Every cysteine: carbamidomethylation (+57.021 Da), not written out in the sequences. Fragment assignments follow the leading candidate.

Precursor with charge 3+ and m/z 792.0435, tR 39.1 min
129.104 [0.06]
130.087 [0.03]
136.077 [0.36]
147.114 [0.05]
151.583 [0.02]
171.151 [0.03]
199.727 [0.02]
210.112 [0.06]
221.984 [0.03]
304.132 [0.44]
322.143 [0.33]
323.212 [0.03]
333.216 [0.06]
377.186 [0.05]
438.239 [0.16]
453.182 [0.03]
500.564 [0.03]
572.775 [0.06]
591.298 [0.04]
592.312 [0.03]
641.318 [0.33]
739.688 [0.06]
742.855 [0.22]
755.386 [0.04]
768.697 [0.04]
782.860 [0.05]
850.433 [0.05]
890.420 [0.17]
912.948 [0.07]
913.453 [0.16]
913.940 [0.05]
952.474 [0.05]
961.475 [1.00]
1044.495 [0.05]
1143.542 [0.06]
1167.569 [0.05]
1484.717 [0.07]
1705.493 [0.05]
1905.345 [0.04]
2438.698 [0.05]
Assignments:
- y1+, 147.11
- y3+, 333.22
- y5+, 591.30
- y7+, 850.43
- y10+, 1167.57
- y13+, 1484.72
- y13++, 742.86
- y16++, 912.95
- y17++, 961.48
- b3+, 322.14
- b4+, 453.18
- b8+, 890.42
- b10+, 1044.50
- y1-H2O+, 129.10
- y1-NH3+, 130.09
- y17-H2O++, 952.47
- y20-NH3++, 1143.54
- b3-H2O+, 304.13
- PPK internal, 323.21
- PPKD internal, 438.24
- PPKDPG internal, 592.31
- Y immonium, 136.08
Proposed sequence: ASYMPPKDPGYSTEMKEESVK
Reliability: 0.99
Alternative assignments: none found
Modified residues: none | Chemical formula: C103H160N24O36S2 | Error: +9.2 ppm | Organism: Homo sapiens | Order taken from the database: A1-Y3, P6-D8, P9-G10, S12-E14, M15-K16, S19-V20

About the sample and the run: The material is from Homo sapiens. Peptides were produced with trypsin as the protease. Tandem mass spectra were obtained by HCD.